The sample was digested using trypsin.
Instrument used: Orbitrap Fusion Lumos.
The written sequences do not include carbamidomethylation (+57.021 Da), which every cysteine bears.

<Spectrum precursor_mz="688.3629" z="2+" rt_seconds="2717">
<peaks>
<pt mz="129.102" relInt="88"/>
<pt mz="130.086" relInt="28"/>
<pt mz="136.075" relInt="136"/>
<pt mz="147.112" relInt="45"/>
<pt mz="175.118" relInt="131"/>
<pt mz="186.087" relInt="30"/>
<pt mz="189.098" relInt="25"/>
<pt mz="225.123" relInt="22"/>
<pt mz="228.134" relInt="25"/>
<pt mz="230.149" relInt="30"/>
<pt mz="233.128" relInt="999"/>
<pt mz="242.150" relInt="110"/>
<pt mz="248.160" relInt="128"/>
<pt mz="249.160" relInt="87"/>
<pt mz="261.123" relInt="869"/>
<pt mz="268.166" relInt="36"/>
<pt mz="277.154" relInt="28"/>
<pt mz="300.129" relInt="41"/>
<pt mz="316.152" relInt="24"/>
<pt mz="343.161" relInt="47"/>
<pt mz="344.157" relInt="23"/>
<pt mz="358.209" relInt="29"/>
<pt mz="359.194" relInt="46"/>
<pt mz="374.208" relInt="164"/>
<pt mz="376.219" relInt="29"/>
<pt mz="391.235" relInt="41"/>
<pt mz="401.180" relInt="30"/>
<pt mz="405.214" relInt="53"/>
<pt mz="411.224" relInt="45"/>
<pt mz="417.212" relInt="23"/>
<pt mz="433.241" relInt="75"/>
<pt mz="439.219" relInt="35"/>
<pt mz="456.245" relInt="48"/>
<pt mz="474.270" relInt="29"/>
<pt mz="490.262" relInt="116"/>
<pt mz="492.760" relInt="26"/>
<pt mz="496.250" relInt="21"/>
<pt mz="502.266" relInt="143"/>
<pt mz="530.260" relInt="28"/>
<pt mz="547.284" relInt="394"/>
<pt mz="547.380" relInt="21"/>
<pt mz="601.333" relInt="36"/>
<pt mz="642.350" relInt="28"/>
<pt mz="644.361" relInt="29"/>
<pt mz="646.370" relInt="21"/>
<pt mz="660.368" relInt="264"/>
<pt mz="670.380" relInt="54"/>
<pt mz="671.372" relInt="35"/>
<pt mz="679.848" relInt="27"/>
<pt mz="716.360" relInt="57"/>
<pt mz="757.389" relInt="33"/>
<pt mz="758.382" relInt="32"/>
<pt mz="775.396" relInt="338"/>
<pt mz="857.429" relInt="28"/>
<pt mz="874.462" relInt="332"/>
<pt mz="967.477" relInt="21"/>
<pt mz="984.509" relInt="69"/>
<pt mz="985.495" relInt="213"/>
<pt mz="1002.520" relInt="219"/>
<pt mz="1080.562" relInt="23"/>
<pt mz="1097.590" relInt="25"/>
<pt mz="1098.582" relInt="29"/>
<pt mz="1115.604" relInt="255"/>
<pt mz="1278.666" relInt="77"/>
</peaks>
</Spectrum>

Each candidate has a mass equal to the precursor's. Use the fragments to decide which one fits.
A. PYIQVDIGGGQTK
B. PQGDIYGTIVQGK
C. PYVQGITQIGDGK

A = PYIQVDIGGGQTK. Matches (b and y ions) = 17 for A, 3 for B and 4 for C.

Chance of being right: 0.99
Ions assigned: a(2) at 233.128; b(2) at 261.123; y(6) at 547.284; y(8) at 775.396; y(9) at 874.462; y(7) at 660.368; y(11) at 1115.604; y(10) at 1002.520; y(10)-NH3 at 985.495; b(3) at 374.208; b(4) at 502.266; immonium Y at 136.075; y(2) at 248.160; y(5) at 490.262; int. IQ at 242.150; y(1)-H2O at 129.102; int. YI-CO at 249.160; y(12) at 1278.666; y(4) at 433.241; y(10)-H2O at 984.509; b(6) at 716.360; int. YIQ at 405.214; int. IQVD at 456.245; int. QVD at 343.161; y(3)-NH3 at 359.194; y(1) at 147.112; int. GGGQ at 300.129; b(5) at 601.333; y(8)-H2O at 757.389; int. GQ at 186.087; y(2)-H2O at 230.149; y(3)-H2O at 358.209; y(3) at 376.219; a(4) at 474.270; y(11)-NH3 at 1098.582; y(6)-NH3 at 530.260; y(9)-NH3 at 857.429; y(1)-NH3 at 130.086; y(7)-H2O at 642.350; int. YI at 277.154; p-NH3++ at 679.848; y(10)-H2O++ at 492.760; int. QV at 228.134; y(11)-H2O at 1097.590; int. GGQT at 344.157